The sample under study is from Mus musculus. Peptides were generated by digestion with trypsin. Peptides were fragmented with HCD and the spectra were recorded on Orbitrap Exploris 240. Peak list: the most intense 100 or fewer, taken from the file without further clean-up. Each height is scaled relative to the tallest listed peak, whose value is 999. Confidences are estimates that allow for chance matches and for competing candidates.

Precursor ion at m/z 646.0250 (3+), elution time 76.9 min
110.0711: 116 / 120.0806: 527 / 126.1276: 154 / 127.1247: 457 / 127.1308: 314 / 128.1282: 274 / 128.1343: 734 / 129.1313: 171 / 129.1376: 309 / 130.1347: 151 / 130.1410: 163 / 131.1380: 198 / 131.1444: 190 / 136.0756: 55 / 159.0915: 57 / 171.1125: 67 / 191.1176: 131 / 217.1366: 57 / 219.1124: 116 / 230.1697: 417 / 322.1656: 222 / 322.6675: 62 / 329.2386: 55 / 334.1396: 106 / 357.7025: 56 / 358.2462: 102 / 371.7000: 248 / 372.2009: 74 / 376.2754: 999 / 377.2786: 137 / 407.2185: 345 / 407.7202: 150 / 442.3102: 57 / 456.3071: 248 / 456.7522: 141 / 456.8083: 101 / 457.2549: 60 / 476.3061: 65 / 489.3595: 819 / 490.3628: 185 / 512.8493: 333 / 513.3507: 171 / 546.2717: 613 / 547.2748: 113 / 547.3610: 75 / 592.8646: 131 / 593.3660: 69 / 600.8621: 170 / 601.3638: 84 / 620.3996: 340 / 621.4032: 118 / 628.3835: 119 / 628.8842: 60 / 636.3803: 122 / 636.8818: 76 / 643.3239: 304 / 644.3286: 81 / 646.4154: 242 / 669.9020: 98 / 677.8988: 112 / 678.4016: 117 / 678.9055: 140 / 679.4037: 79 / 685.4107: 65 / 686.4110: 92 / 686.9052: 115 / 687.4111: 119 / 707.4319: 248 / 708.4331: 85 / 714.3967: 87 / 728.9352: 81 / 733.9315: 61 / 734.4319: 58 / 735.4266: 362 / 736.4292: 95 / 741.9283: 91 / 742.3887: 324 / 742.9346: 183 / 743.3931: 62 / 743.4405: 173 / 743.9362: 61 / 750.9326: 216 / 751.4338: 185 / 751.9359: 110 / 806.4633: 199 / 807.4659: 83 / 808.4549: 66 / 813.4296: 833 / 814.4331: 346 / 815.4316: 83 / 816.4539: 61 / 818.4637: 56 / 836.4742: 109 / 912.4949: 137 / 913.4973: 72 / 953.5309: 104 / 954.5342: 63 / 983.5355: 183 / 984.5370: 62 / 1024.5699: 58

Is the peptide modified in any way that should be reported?
Yes, as follows: a TMT 6/10/11-plex tag on the N-terminus and a TMT 6/10/11-plex tag on K14.

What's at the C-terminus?
The residue is lysine (K).

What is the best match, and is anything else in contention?
1. (tmt)-SNDPVAVAFADMLK(tmt) - 99%

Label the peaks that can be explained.
F immonium at 120.0806 | tag reporter at 126.1276 | tag reporter at 127.1247 | tag reporter at 127.1308 | tag reporter at 128.1282 | tag reporter at 128.1343 | tag reporter at 129.1313 | tag reporter at 129.1376 | tag reporter at 130.1347 | tag reporter at 130.1410 | tag reporter at 131.1380 | tag reporter at 131.1444 | VA internal at 171.1125 | AF-CO internal at 191.1176 | AF internal at 219.1124 | tag ion at 230.1697 | FAD internal at 334.1396 | y1 at 376.2754 | y1 M+1 at 377.2786 | y2 at 489.3595 | y2 M+1 at 490.3628 | b3 at 546.2717 | b3 M+1 at 547.2748 | y3 at 620.3996 | y3 M+1 at 621.4032 | b4 at 643.3239 | b4 M+1 at 644.3286 | a5 at 714.3967 | y4 at 735.4266 | y4 M+1 at 736.4292 | b5 at 742.3887 | b5 M+1 at 743.3931 | y5 at 806.4633 | y5 M+1 at 807.4659 | b6 at 813.4296 | b6 M+1 at 814.4331 | b6 M+2 at 815.4316 | b7 at 912.4949 | b7 M+1 at 913.4973 | y6 at 953.5309 | y6 M+1 at 954.5342 | b8 at 983.5355 | b8 M+1 at 984.5370 | y7 at 1024.5699